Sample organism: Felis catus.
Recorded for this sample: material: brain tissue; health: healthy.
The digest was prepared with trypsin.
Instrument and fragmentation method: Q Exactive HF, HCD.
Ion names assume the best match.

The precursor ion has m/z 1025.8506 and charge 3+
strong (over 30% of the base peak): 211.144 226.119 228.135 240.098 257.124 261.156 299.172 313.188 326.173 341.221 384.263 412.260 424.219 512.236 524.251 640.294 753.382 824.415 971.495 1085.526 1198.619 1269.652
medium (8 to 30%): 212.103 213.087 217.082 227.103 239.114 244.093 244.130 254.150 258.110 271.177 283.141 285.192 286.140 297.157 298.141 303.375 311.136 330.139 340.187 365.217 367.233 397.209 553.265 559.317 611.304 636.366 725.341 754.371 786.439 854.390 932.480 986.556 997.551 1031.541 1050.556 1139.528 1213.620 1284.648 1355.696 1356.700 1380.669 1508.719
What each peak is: 261.156 is y2 +NK | 424.219 is y3 +Y | 553.265 is y4 +E | 640.294 is y5 +S | 753.382 is y6 +L | 824.415 is y7 +A | 971.495 is y8 +F | 1085.526 is y9 +N | 1198.619 is y10 +L | 1269.652 is y11 +A | 341.221 is b4 | 412.260 is b5 +A | 244.130 is y2-NH3 | 1380.669 is y12-NH3 | 1508.719 is y13-NH3 | 754.371 is y13-H2O^2 | 384.263 is a5 | 226.119 is internal GAP | 228.135 is internal VGA | 286.140 is internal ADV | 299.172 is internal ALN | 313.188 is internal QAL | 326.173 is internal PLD | 397.209 is internal APLD | 512.236 is internal PLDAD | 611.304 is internal PLDADV
Suggested sequence: ALVGAPLDADVNEEGVQQALNFALSEYNK (highly likely, 90%)
Modified residues: none
Chemical formula: C135H211N35O47
Calculated monoisotopic mass: 3074.5197 Da
Error: +3.4 ppm
Protein: Cystatin C (CST3, D5MTH1)
Position in protein: 35-63
Measured neutral mass: 3074.530 Da
Stretches of unproven order: A1-G4, P6-Q18, N28-K29